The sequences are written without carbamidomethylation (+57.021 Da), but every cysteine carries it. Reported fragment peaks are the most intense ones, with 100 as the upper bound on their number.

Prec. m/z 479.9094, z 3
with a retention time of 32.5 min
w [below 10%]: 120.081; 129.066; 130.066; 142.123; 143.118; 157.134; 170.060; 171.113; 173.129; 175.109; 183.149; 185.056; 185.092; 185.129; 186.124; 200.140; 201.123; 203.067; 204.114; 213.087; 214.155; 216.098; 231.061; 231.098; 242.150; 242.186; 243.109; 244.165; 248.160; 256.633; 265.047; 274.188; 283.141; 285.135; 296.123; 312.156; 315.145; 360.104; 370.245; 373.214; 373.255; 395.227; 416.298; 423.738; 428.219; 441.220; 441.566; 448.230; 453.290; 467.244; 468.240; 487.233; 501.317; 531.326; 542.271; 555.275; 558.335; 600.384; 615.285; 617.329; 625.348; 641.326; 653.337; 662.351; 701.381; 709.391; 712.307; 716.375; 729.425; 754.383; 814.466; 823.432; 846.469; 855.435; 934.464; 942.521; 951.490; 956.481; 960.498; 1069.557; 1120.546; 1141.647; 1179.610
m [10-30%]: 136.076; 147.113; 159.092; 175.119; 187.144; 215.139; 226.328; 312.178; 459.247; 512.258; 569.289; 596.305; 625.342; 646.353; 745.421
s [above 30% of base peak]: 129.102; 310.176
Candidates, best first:
#1 DGKWQNIHFHR (99%)
Error: +0.1 ppm | Species: Rattus norvegicus | Neutral mass: 1436.706 Da
Ions assigned:
175.12  y1+
312.18  y2+
459.25  y3+
596.31  y4+
709.39  y5+
823.43  y6+
951.49  y7+
569.29  y8++
441.57  y10+++
487.23  b4+
615.29  b5+
934.46  y7-NH3+
1120.55  y8-NH3+
653.34  y10-NH3++
283.14  b3-H2O+
712.31  b6-NH3+
542.27  int. WQNI
120.08  imm(F)
159.09  imm(W)
Likely co-fragmented peptide: LKQITTELAEHR, charge 3, m/z 480.27; its peaks: b2+ 242.19, b3+ 370.25, y3+ 441.22, y4+ 512.26, y5+ 625.34, y6+ 754.38, b7+ 814.47, y7+ 855.44, y8+ 956.48, y9+ 1069.56

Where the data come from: The sample was taken from Rattus norvegicus. Sample conditions: strain: Brown Norway; material: visual cortex. The protease here was trypsin. Instrument for these spectra: Orbitrap Exploris 480.